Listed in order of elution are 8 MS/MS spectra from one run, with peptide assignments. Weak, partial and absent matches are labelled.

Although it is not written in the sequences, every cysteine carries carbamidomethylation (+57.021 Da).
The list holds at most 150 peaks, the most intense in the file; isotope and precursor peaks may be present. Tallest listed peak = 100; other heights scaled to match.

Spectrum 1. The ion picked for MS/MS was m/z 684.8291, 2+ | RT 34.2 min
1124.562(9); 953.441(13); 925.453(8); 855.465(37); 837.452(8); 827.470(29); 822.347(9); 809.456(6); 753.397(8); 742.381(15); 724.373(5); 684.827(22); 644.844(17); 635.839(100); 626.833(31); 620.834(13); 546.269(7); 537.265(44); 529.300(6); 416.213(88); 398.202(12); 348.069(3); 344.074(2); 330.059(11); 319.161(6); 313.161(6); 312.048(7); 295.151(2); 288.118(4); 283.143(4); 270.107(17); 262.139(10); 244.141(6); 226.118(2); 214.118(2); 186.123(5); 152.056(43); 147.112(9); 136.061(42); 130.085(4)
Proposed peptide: RSS[Phospho]TLSQLPGDK
Confidence: fair
Not ruled out: RSST[Phospho]LSQLPGDK (speculative); RS[Phospho]STLSQLPGDK (speculative); RSSTLS[Phospho]QLPGDK (speculative)
Too few site-determining ions to place the modification firmly.
Identified fragments, taking the likeliest candidate: 147.112 = y(1) | 262.139 = y(2) | 319.161 = y(3) | 416.213 = y(4) | 529.300 = y(5) | 244.141 = b(2) | 953.441 = b(8) | 130.085 = y(1)-17 | 398.202 = y(4)-18 | 313.161 = b(3)-98 | 742.381 = b(7)-98 | 822.347 = b(7)-18 | 855.465 = b(8)-98 | 1124.562 = b(11)-98 | 925.453 = a(8) | 635.839 = precursor-98^2 | 684.827 = precursor^2 | 270.107 = int. PGD

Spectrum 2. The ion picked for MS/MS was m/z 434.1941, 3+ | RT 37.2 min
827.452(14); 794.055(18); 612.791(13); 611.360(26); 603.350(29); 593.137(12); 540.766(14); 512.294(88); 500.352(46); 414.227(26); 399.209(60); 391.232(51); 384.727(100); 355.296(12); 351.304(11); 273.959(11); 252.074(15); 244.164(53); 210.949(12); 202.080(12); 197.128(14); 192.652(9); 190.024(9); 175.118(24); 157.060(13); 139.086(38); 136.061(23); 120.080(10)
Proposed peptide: SNSSS[Phospho]FVLSHR
Confidence: good
Bonds covered: 5 of 10
Identified fragments: 175.118 = y(1) | 399.209 = y(3) | 512.294 = y(4) | 611.360 = y(5) | 202.080 = b(2) | 827.452 = y(7)-98 | 414.227 = y(7)-98^2 | 120.080 = F immonium

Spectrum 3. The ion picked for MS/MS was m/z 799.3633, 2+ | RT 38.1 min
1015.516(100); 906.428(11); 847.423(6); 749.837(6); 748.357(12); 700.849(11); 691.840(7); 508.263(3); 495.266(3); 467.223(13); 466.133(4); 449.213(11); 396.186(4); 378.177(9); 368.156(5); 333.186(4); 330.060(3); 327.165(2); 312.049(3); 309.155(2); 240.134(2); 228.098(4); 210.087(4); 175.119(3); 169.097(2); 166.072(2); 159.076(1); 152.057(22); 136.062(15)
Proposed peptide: ASS[Phospho]ASVPAVGASAEGTR
Confidence: tentative
Not ruled out: ASSAS[Phospho]VPAVGASAEGTR (speculative); AS[Phospho]SASVPAVGASAEGTR (speculative)
Too few site-determining ions to place the modification firmly.
Identified fragments, taking the likeliest candidate: 175.119 = y(1) | 333.186 = y(3) | 748.357 = y(8) | 847.423 = y(9) | 1015.516 = y(11) | 508.263 = y(11)^2 | 159.076 = b(2) | 228.098 = b(3)-98 | 466.133 = b(5)-18 | 169.097 = int. PA

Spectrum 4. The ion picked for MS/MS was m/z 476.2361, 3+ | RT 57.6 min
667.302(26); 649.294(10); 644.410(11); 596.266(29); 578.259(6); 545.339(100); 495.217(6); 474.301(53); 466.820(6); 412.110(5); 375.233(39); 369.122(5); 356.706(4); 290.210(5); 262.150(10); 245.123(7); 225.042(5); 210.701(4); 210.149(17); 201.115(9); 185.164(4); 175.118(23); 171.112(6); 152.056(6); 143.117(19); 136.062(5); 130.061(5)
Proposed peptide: TS[Phospho]SLDGAAVAVLSR
Confidence: tentative
Not ruled out: TSS[Phospho]LDGAAVAVLSR (speculative); T[Phospho]SSLDGAAVAVLSR (speculative)
Too few site-determining ions to place the modification firmly.
Identified fragments, taking the likeliest candidate: 175.118 = y(1) | 262.150 = y(2) | 375.233 = y(3) | 474.301 = y(4) | 545.339 = y(5) | 644.410 = y(6) | 245.123 = y(2)-17 | 143.117 = int. AV-28 | 171.112 = int. AV

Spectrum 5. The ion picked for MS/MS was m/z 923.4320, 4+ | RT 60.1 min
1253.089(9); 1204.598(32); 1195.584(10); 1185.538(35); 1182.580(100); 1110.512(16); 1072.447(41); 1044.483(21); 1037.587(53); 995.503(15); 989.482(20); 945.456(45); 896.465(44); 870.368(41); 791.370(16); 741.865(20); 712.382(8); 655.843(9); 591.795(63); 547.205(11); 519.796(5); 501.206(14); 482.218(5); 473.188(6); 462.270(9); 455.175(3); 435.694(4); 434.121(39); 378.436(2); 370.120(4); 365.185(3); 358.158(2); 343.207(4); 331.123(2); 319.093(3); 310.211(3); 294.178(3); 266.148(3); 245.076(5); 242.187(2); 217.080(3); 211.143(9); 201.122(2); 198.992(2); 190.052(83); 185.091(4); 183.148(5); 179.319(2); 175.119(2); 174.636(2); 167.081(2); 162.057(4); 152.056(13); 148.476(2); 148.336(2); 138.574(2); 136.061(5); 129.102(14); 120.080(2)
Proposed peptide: HNLFEDNMALPS[Phospho]ESVSSLTDLKPPTGSNQASPAR
Confidence: speculative
Not ruled out: HNLFEDNMALPSES[Phospho]VSSLTDLKPPTGSNQASPAR (speculative); HNLFEDNMALPSESVS[Phospho]SLTDLKPPTGSNQASPAR (speculative); HNLFEDNMALPSESVSS[Phospho]LTDLKPPTGSNQASPAR (speculative)
Too few site-determining ions to place the modification firmly.
Identified fragments, taking the likeliest candidate: 175.119 = y(1) | 343.207 = y(3) | 1182.580 = y(12) | 591.795 = y(12)^2 | 655.843 = y(13)^2 | 712.382 = y(14)^2 | 365.185 = b(3) | 870.368 = b(7) | 435.694 = b(7)^2 | 501.206 = b(8)^2 | 1072.447 = b(9) | 1185.538 = b(10) | 1204.598 = y(24)-98^2 | 167.081 = int. SP-18 | 183.148 = int. LP-28 | 185.091 = int. SP | 201.122 = int. SL | 211.143 = int. LP | 217.080 = int. ES | 242.187 = int. LK | 245.076 = int. ED | 120.080 = F immonium

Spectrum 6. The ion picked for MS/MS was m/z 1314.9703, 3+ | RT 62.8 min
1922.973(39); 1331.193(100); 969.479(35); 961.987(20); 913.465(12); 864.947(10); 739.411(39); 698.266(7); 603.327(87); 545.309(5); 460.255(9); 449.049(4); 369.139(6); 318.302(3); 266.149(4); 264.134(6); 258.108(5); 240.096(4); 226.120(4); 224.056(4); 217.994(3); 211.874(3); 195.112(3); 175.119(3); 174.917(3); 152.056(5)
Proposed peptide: QQEEEAVELQPPPPAPLS[Phospho]PPPPAPTAPQPPGDPLMSR
Confidence: tentative
Identified fragments: 175.119 = y(1) | 603.327 = y(5) | 969.479 = y(9) | 913.465 = y(18)^2 | 1922.973 = y(19) | 961.987 = y(19)^2 | 1331.193 = y(27)-98^2 | 240.096 = b(2)-17 | 369.139 = b(3)-17 | 698.266 = b(6)-17 | 195.112 = int. PP | 226.120 = int. QP | 258.108 = int. QE | 266.149 = int. PPA | 460.255 = int. PPPPA

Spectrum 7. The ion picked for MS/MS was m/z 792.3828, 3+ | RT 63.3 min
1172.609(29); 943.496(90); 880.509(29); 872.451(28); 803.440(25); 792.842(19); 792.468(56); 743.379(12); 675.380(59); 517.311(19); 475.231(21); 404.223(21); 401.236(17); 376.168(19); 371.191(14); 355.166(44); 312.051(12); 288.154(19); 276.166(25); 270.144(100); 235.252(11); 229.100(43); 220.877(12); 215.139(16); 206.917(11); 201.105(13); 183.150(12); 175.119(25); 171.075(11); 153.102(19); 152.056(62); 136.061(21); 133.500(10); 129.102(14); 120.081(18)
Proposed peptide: STVLTPMFVETQAS[Phospho]QGTLQTR
Confidence: firm
Bonds covered: 8 of 20
Identified fragments: 175.119 = y(1) | 276.166 = y(2) | 404.223 = y(3) | 517.311 = y(4) | 675.380 = y(6) | 803.440 = y(7) | 288.154 = b(3) | 401.236 = b(4) | 872.451 = y(8)-98 | 943.496 = y(9)-98 | 1172.609 = y(11)-98 | 171.075 = b(2)-18 | 270.144 = b(3)-18 | 201.105 = int. PM-28 | 215.139 = int. LT | 229.100 = int. PM | 376.168 = int. PMF | 120.081 = F immonium

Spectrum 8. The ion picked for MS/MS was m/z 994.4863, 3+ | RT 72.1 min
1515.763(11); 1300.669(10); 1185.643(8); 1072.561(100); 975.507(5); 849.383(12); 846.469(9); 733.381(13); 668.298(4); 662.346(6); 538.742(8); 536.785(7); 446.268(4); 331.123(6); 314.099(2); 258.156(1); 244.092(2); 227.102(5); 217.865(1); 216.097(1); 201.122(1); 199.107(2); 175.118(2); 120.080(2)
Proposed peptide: TRS[Phospho]PDVISSASTALSQDIPEIASEALSR
Confidence: fair
Identified fragments: 175.118 = y(1) | 446.268 = y(4) | 662.346 = y(6) | 733.381 = y(7) | 846.469 = y(8) | 975.507 = y(9) | 1072.561 = y(10) | 536.785 = y(10)^2 | 1185.643 = y(11) | 1300.669 = y(12) | 1515.763 = y(14) | 258.156 = b(2) | 849.383 = b(7) | 538.742 = b(10)-18^2 | 668.298 = b(13)-18^2 | 199.107 = int. PE-28 | 201.122 = int. IS | 216.097 = int. SQ | 227.102 = int. PE | 244.092 = int. QD | 331.123 = int. SQD

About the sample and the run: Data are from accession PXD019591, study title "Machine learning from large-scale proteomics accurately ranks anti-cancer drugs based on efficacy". Source organism: Homo sapiens. Sample conditions: material: cancer cell line. Digestion was done with trypsin. The data come from Q Exactive Plus.